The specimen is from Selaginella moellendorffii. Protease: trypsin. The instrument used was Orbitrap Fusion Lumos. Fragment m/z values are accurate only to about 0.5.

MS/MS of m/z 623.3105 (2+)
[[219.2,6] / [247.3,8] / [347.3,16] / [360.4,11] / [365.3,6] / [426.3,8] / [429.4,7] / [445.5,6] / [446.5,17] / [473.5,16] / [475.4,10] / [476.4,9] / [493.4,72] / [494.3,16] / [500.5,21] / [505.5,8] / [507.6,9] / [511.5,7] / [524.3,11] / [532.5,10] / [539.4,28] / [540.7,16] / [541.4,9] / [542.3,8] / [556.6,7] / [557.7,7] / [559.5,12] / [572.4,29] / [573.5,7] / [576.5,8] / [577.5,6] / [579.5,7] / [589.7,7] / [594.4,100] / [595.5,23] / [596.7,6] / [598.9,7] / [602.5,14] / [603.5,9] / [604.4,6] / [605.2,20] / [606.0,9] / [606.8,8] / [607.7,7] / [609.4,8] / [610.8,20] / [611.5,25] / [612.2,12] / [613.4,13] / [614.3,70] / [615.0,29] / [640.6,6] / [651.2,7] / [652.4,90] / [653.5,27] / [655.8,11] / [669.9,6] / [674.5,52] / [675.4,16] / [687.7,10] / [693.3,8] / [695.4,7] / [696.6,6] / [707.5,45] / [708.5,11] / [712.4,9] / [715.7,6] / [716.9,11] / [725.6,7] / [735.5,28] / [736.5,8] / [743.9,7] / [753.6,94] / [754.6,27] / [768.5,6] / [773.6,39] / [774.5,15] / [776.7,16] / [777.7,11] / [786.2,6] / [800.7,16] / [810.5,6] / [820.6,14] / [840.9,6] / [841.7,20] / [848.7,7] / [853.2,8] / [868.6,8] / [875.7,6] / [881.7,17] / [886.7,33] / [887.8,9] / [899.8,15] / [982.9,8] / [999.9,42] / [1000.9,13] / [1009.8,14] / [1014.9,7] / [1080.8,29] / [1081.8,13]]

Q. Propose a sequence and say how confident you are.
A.
- FDYILTQQAF	99%

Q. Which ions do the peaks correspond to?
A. y2-H2O = 219.2; y3-H2O = 347.3; y3 = 365.3; b3 = 426.3; y4-H2O = 475.4; y4 = 493.4; y4+i = 494.3; a4 = 511.5; b4 = 539.4; y5-H2O = 576.5; y5 = 594.4; y5+i = 595.5; precursor-H2O^2 = 614.3; b5 = 652.4; b5+i = 653.5; y6 = 707.5; y6+i = 708.5; a6 = 725.6; b6-H2O = 735.5; b6-H2O+i = 736.5; b6 = 753.6; b6+i = 754.6; y7 = 820.6; b7 = 881.7; b8 = 1009.8

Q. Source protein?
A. Ketol-acid reductoisomerase, chloroplastic (SELMODRAFT_157966, D8SSR5), residues 455 to 464; the same sequence is also encoded elsewhere (other genes: 1).

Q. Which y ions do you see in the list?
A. y3, y4, y5, y6 and y7.

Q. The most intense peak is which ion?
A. Ion y5 is the peak at m/z 594.4: the last 5 residues (TQQAF), charge 1+.